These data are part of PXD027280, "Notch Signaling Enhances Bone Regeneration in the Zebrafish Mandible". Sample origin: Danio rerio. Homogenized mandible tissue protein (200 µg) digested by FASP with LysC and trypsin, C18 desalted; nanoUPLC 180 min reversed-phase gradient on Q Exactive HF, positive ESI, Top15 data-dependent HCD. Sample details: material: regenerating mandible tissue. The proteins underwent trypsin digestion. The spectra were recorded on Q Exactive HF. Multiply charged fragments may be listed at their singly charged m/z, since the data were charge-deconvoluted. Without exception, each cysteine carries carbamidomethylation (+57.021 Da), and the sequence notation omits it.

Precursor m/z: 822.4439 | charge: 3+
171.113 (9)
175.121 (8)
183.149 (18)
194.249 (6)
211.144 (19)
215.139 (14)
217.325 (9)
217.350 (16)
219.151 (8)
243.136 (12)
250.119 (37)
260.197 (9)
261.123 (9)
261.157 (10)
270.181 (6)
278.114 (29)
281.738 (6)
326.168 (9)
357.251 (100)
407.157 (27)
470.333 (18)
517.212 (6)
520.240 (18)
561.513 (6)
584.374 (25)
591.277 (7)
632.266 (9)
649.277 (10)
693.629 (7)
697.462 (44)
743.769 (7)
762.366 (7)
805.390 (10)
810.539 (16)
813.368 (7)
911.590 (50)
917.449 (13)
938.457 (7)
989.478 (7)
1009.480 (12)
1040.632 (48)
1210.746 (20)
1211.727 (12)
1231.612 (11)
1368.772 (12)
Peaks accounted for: 260.20 y2 +IK, 357.25 y3 +P, 470.33 y4 +I, 584.37 y5 +N, 697.46 y6 +L, 810.54 y7 +L, 911.59 y8 +T, 1040.63 y9 +E, 1210.75 y11 +GL, 278.11 b2 +NY, 407.16 b3 +E, 520.24 b4 +L, 649.28 b5 +E, 762.37 b6 +L, 250.12 a2, 171.11 int. GL, 183.15 int. IP-CO, 211.14 int. IP, 215.14 int. TL, 243.14 int. EL
Interpretation: NYELELATYSAGLETLLNIPIK
Assignment confidence: 0.99
Lower-ranked matches: none in contention
Modifications: none
Error: -0.1 ppm
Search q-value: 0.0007
Organism: Danio rerio
Precursor neutral mass: 2464.310 Da